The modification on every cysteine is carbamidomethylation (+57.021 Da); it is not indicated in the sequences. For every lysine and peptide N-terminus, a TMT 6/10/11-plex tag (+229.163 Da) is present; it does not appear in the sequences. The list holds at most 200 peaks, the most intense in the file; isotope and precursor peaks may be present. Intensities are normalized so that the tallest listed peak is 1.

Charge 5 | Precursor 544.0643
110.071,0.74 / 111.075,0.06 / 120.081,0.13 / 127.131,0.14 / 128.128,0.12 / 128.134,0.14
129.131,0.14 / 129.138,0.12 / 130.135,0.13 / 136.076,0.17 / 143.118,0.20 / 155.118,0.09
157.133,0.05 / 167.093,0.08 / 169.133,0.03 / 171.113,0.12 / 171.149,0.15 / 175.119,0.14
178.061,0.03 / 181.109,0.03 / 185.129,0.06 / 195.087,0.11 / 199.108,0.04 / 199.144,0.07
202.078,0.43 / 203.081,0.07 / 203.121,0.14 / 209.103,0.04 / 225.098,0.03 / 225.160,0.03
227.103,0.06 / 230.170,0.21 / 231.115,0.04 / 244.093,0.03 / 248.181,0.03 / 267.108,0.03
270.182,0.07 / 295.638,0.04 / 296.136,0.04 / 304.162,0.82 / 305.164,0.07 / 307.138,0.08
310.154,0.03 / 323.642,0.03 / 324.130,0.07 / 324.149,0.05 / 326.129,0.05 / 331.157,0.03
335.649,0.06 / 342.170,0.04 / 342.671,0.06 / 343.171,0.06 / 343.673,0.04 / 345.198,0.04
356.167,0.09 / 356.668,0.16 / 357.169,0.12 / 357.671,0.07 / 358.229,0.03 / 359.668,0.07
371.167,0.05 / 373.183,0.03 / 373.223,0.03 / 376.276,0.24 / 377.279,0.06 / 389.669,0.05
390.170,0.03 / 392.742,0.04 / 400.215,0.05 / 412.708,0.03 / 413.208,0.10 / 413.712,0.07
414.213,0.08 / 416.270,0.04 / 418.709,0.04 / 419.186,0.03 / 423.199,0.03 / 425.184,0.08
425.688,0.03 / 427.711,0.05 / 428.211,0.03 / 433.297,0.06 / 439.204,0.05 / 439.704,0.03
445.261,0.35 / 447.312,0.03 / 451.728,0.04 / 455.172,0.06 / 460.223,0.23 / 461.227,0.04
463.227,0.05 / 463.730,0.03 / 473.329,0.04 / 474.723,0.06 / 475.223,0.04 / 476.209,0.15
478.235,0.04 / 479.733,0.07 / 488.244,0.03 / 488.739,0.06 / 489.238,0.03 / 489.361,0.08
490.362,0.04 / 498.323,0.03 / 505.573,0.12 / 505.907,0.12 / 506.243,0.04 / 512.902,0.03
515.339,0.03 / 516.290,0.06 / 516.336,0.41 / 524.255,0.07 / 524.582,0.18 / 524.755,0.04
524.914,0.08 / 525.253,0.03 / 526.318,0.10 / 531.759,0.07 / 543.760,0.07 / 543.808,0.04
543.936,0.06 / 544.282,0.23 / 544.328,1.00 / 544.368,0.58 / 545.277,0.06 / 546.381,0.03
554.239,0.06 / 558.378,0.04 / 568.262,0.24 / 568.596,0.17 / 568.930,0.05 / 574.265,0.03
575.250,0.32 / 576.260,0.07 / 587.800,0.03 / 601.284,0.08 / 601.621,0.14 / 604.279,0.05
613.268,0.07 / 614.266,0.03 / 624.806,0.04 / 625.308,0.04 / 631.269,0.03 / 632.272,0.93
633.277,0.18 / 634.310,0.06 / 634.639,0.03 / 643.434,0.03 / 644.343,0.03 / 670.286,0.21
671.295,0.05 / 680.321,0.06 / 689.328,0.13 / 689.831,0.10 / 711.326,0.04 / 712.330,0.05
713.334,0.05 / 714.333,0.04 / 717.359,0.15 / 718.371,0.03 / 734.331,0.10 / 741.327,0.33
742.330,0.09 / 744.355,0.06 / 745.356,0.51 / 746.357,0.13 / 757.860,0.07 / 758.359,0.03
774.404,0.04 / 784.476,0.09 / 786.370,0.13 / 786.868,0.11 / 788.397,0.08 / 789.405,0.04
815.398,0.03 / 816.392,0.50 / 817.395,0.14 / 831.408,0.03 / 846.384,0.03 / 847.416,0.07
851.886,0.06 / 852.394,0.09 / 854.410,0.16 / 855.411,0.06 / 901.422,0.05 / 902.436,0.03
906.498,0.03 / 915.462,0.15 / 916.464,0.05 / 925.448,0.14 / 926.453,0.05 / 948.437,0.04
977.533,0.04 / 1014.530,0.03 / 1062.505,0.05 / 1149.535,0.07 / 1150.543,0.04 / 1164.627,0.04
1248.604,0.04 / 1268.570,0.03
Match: DDN(deam)GLAVVMGHEVSHALAGHGN(deam)ER [99%]
Share of listed intensity explained: 60%; Cleavages seen: 23 of 23; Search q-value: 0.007; Neutral mass: 2715.285 Da
What each peak is: 175.119 [y1]; 304.162 [y2]; 419.186 [y3]; 476.209 [y4]; 613.268 [y5]; 307.138 [y5++]; 670.286 [y6]; 335.649 [y6++]; 741.327 [y7]; 371.167 [y7++]; 854.410 [y8]; 427.711 [y8++]; 925.448 [y9]; 463.227 [y9++]; 1062.505 [y10]; 531.759 [y10++]; 1149.535 [y11]; 1248.604 [y12]; 624.806 [y12++]; 689.328 [y13++]; 757.860 [y14++]; 505.573 [y14+++]; 786.370 [y15++]; 524.582 [y15+++]; 851.886 [y16++]; 568.262 [y16+++]; 901.422 [y17++]; 601.284 [y17+++]; 634.310 [y18+++]; 475.223 [y23^5]; 345.198 [b1]; 460.223 [b2]; 575.250 [b3]; 632.272 [b4]; 745.356 [b5]; 816.392 [b6]; 915.462 [b7]; 1014.530 [b8]; 680.321 [y13-H2O++]; 604.279 [a4]; 717.359 [a5]; 788.397 [a6]; 143.118 [GL-CO internal]; 157.133 [LA-CO internal]; 167.093 [GH-CO internal]; 171.113 [GL internal]; 171.149 [VV-CO internal]; 181.109 [HA-CO internal]; 185.129 [LA internal]; 195.087 [GH internal]; 199.144 [VV internal]; 203.121 [VM-CO internal]; 209.103 [HA internal]; 225.098 [SH internal]; 231.115 [VM internal]; 267.108 [HE internal]; 270.182 [AVV internal]; 296.136 [SHA internal]; 324.130 [GHE internal]; 326.129 [MGH internal]; 423.199 [GHEV internal]; 455.172 [MGHE internal]; 110.071 [immonium H]; 230.170 [intact tag]; 127.131 [reporter ion]; 128.128 [reporter ion]; 128.134 [reporter ion]; 129.131 [reporter ion]; 129.138 [reporter ion]; 130.135 [reporter ion]; 111.075 [immonium H 13C]; 305.164 [y2 13C]; 428.211 [y8++ 13C]; 461.227 [b2 13C]; 463.730 [y9++ 13C]; 505.907 [y14+++ 13C]; 506.243 [y14+++ 13C2]; 524.914 [y15+++ 13C]; 525.253 [y15+++ 13C2]; 568.596 [y16+++ 13C]; 568.930 [y16+++ 13C2]; 601.621 [y17+++ 13C]; 614.266 [y5 13C]; 625.308 [y12++ 13C]; 633.277 [b4 13C]; 634.639 [y18+++ 13C]; 671.295 [y6 13C]; 689.831 [y13++ 13C]; 742.330 [y7 13C]; 746.357 [b5 13C]; 758.359 [y14++ 13C]; 786.868 [y15++ 13C]; 789.405 [a6 13C]; 817.395 [b6 13C]; 852.394 [y16++ 13C]; 855.411 [y8 13C]; 916.464 [b7 13C]; 926.453 [y9 13C]; 1150.543 [y11 13C]

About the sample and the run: This sample is of Chryseobacterium sp. P567 origin. Conditions of this sample: strain: WX1; material: cells; time: 24 h; medium: doxycycline degradation medium. Digestion enzyme: trypsin. Mass spectrometer Orbitrap Exploris 480, fragmentation HCD.